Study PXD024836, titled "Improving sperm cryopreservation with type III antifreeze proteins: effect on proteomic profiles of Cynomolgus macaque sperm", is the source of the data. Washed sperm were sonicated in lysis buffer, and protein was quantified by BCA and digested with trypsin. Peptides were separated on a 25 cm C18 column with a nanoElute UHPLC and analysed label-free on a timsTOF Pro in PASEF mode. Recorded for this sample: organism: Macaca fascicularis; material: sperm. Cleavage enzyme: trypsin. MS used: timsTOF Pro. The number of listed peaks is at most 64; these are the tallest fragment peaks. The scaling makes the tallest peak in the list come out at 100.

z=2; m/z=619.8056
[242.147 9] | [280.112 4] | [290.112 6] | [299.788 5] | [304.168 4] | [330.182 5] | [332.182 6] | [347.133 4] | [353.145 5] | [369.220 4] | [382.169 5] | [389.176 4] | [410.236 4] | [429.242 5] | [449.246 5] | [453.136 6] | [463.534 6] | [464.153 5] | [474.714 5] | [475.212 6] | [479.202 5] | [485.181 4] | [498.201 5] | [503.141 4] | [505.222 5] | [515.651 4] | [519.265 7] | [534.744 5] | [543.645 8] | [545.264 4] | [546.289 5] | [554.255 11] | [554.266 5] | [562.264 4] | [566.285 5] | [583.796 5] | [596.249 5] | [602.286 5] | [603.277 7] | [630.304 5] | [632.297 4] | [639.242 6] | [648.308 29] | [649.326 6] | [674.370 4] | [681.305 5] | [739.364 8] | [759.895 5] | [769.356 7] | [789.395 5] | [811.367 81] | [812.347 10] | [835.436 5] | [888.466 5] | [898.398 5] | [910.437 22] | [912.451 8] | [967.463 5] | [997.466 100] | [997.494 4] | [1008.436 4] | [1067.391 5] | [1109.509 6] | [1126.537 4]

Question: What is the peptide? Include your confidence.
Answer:
1) LQSVYEC(+57.02)IAR, probability 0.99

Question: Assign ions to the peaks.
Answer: 519.265 y4, 648.308 y5 +E, 811.367 y6 +Y, 910.437 y7 +V, 997.466 y8 +S, 242.147 b2 +LQ, 554.266 y9-H2O^2, 410.236 b4-H2O, 453.136 int YEC(+57.02)

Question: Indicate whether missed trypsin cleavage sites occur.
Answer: There are none.

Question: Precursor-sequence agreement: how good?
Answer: The calculated value is m/z 619.8135, and the resulting error is -12.8 ppm.

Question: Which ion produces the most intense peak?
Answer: It is y8 at m/z 997.466: the last 8 residues (SVYECIAR), charge 1+.